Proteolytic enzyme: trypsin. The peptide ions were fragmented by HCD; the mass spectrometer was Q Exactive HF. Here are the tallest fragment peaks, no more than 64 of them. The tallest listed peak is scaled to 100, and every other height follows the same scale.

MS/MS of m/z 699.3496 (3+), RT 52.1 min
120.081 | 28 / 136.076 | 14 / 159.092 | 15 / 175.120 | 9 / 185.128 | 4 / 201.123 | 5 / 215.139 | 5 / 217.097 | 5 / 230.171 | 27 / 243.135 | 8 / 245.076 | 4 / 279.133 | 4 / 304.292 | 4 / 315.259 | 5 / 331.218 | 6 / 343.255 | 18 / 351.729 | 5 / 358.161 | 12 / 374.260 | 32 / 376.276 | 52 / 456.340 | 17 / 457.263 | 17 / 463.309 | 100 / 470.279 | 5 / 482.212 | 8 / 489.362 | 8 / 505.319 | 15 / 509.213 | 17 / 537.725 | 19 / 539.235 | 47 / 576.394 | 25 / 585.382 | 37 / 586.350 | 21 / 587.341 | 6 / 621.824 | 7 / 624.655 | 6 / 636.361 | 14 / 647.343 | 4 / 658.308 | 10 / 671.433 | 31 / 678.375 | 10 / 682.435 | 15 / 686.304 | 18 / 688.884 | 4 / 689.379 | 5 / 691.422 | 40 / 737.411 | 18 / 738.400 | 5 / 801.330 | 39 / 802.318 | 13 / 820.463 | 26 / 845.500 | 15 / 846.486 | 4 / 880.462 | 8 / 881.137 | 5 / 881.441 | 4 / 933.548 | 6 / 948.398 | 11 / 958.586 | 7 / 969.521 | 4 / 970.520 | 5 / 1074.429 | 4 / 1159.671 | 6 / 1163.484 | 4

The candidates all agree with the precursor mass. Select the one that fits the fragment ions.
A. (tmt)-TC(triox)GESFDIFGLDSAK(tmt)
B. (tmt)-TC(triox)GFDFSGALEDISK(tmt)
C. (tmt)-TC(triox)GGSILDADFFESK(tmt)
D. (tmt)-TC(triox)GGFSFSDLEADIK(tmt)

Final answer: B, (tmt)-TC(triox)GFDFSGALEDISK(tmt). Number of matched b and y ions: 4 for A, 13 for B, 5 for C and 5 for D.

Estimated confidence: 90%
Fragment annotation:
* 120.081 = immonium F
* 185.128 = internal AL
* 201.123 = internal IS
* 215.139 = internal LE-CO
* 230.171 = intact tag
* 243.135 = internal LE
* 245.076 = internal ED
* 331.218 = b1
* 358.161 = internal LED
* 376.276 = y1
* 463.309 = y2
* 482.212 = b2
* 539.235 = b3
* 576.394 = y3
* 658.308 = a4
* 686.304 = b4
* 691.422 = y4
* 801.330 = b5
* 820.463 = y5
* 933.548 = y6
* 948.398 = b6
* 1163.484 = b9